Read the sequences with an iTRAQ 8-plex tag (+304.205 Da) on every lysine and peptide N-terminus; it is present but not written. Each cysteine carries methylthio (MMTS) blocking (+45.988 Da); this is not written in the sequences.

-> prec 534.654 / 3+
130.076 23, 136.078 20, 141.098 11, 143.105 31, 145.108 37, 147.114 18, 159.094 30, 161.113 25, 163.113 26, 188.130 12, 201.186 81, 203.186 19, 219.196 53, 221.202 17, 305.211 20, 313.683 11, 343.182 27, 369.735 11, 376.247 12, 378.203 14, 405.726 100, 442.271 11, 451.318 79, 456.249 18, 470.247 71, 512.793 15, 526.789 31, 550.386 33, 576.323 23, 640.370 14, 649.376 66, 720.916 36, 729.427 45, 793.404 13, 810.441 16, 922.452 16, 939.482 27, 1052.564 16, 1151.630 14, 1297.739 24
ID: ARYDEIVK (confidence 98%)
Elemental formula: C58[13C]14H120N18[15N]2O20
Theoretical neutral mass: 1600.9398 Da
Intensity explained: 42%
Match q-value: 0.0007
Neutral mass: 1600.940 Da
Residues whose order the peaks leave open: R2-D4
Fragment ions:
  405.726 b4(2+)
  451.318 y1
  470.247 b5(2+)
  550.386 y2
  526.789 b6(2+)
  939.482 b5
  576.323 b7(2+)
  305.211 whole tag
  136.078 imm Y
  922.452 b5-17
  1052.564 b6
  810.441 b4
  1151.630 b7
  793.404 b4-17
  376.247 b1

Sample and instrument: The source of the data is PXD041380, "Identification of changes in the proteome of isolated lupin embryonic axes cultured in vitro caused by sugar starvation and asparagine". The study covers Lupinus albus and Lupinus mutabilis. Recorded for this sample: material: embryonic axes; time: 96 h in vitro culture; medium: Heller medium. The peptides come from proteins digested with trypsin. MS used: Q Exactive.